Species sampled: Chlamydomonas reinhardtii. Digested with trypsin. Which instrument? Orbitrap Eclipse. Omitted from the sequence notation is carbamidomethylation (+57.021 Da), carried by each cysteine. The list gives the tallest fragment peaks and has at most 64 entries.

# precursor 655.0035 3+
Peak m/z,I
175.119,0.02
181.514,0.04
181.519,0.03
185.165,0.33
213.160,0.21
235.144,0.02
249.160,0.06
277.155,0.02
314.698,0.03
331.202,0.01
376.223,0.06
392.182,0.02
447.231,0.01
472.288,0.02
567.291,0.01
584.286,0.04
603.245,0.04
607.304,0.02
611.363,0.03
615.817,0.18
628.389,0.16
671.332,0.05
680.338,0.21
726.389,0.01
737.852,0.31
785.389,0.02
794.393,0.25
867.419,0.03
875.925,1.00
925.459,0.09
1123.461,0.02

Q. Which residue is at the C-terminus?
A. Arginine, symbol R.

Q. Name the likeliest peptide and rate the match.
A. IVYLDEPTTGMDPISRR
Conf.: very high

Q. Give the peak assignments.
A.
175.119	y1+
185.165	a2+
213.160	b2+
249.160	internal YL-CO
277.155	internal YL
314.698	y5++
376.223	b3+
392.182	internal YLD
567.291	y10++
584.286	y15+++
603.245	internal PTTGMD
607.304	y11-NH3++
611.363	y5-NH3+
615.817	y11++
628.389	y5+
671.332	y12-H2O++
680.338	y12++
726.389	y6-NH3+
737.852	y13++
785.389	y14-H2O++
794.393	y14++
867.419	y15-NH3++
875.925	y15++
925.459	y16++